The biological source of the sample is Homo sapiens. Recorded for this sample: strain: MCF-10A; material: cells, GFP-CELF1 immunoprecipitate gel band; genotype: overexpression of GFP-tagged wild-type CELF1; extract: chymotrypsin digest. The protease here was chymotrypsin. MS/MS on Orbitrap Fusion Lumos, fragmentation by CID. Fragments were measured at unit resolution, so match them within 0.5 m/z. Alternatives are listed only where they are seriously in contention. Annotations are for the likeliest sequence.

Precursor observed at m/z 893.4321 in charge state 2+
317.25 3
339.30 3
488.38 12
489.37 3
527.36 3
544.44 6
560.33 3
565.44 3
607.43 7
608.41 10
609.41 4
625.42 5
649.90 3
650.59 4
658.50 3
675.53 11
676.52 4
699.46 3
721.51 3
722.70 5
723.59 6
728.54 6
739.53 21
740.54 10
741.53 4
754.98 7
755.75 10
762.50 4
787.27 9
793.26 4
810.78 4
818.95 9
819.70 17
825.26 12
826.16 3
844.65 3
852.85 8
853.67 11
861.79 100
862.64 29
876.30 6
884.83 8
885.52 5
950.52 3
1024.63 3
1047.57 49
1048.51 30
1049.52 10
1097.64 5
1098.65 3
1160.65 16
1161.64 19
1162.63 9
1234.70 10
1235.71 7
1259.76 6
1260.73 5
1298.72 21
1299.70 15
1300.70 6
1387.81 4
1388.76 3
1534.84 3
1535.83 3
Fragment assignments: 488.38: y4 | 625.42: y5 +H | 762.50: y6 +H | 950.52: y8 +GM | 1047.57: y9 +P | 1160.65: y10 +L | 1259.76: y11 +V | 1387.81: y12 +K | 1534.84: y13 +M(ox) | 825.26: y14(2+) +N | 527.36: b4 | 739.53: b6 +VL | 1024.63: b9 +PGM | 1161.64: b10 +H | 1298.72: b11 +H | 818.95: b14(2+) +PIQ | 607.43: y5-H2O | 721.51: b6-H2O | 608.41: b5-H2O or y5-NH3 | 884.83: precursor-H2O(2+) | 489.37: y4 13C | 740.54: b6 13C | 1048.51: y9 13C | 1162.63: b10 13C | 1260.73: y11 13C | 1299.70: b11 13C | 1388.76: y12 13C | 1535.83: y13 13C
ID: HNM(ox)KVLPGMHHPIQM
Estimated confidence: 99%
Mods: oxidation on M3
Backbone bonds with an ion: 11 of 14
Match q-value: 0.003
Source protein: CUGBP Elav-like family member 1 (CELF1, Q92879)
Species: Homo sapiens
Precursor neutral mass: 1784.850 Da
Cleavage: one end was not made by the enzyme